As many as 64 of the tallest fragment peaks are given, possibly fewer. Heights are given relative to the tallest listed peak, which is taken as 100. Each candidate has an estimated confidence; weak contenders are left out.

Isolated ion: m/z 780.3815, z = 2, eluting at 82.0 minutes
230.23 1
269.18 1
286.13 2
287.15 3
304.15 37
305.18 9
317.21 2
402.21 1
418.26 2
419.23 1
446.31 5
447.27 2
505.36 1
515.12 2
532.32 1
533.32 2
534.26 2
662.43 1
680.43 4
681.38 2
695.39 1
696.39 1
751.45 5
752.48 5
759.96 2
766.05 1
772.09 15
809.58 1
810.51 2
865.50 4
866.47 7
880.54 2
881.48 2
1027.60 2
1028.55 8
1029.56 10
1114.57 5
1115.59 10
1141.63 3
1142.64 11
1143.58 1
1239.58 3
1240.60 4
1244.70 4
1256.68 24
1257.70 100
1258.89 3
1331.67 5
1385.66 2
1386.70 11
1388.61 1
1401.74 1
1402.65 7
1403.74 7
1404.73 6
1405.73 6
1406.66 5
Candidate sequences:
  [TMT6plex]-SESFANYIDER [99%]
Modified residues: a TMT 6/10/11-plex tag on the N-terminus | Formula: C65[13C]4H103N16[15N]O24 | Theoretical neutral mass: 1558.7466 Da | Precursor error: +1.2 ppm | Matched intensity: 32% | Source protein: Centromere protein F (CENPF, P49454) | Protein's organism: Homo sapiens | Residues whose order the peaks leave open: none
Labelled peaks: 304.15 -> y2, 532.32 -> y4, 880.54 -> y7, 1114.57 -> y9, 317.21 -> b1, 446.31 -> b2, 533.32 -> b3, 680.43 -> b4, 751.45 -> b5, 865.50 -> b6, 1028.55 -> b7, 1141.63 -> b8, 1256.68 -> b9, 1385.66 -> b10, 287.15 -> y2-NH3, 662.43 -> b4-H2O, 1239.58 -> b9-NH3, 418.26 -> a2, 505.36 -> a3, 447.27 -> b2 isotope

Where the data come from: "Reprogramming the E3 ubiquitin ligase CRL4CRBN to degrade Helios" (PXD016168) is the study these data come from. Biological source: Homo sapiens. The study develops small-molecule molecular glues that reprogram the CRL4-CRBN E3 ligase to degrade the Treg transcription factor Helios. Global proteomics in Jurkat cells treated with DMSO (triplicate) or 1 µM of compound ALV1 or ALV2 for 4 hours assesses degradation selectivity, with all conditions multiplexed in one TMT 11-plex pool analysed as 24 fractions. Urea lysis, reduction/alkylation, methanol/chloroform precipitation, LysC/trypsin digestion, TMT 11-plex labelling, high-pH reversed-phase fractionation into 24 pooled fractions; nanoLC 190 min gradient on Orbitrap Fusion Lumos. Recorded for this sample: run type: fraction series; strain: Jurkat; material: cells; health: T-cell acute lymphoblastic leukemia cell line; time: 4 hours; tmt channels: vehicle (DMSO) x3, ALV1 1 µM, ALV2 1 µM; fraction: 12. Digestion protease: trypsin. Spectra from Orbitrap Fusion Lumos, fragmentation method CID. Expect fragment mass errors of up to 0.5 m/z.